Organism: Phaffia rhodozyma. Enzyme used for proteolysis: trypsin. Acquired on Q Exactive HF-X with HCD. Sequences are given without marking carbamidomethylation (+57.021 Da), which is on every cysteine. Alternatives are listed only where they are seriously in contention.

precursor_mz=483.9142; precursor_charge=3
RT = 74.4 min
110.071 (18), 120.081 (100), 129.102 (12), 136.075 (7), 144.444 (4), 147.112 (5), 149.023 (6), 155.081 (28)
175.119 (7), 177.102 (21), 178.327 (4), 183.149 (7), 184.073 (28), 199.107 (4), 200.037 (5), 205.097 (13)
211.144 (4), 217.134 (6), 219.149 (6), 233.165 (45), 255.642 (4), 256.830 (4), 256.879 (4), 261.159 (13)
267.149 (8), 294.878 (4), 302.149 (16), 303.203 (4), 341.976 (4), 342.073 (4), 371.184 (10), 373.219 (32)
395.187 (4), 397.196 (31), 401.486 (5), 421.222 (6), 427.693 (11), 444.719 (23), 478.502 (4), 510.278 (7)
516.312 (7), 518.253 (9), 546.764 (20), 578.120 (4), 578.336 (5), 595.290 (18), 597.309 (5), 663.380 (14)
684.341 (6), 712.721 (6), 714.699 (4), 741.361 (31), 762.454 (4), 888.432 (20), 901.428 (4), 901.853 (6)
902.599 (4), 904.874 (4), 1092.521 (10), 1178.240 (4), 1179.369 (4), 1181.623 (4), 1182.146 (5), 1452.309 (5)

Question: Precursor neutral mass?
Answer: In daltons, 1448.721, from (m/z − 1.00728) × 3.

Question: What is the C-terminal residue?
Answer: R (arginine).

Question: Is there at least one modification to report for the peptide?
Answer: No, there is none to report.

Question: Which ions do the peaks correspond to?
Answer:
110.071  H immonium
120.081  F immonium
155.081  PG internal
175.119  y1
183.149  LP-CO internal
199.107  PT internal
211.144  LP internal
233.165  a2
255.642  y4²⁺
261.159  b2
302.149  PGF internal
371.184  y7²⁺
373.219  y3
397.196  y11³⁺
444.719  y8²⁺
510.278  y4
518.253  y9²⁺
546.764  y10²⁺
595.290  y11²⁺
597.309  y5
684.341  y6
741.361  y7
888.432  y8
1092.521  y10

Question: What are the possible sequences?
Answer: FLPGFFGSSHPTR
Assignment confidence: very strong, 99%
Likely also present: GFVFVNVGK, 2+, precursor 483.77. Ions: y1 147.112, b2 205.097, y3 303.203, y5 516.312, y6 663.380, y7 762.454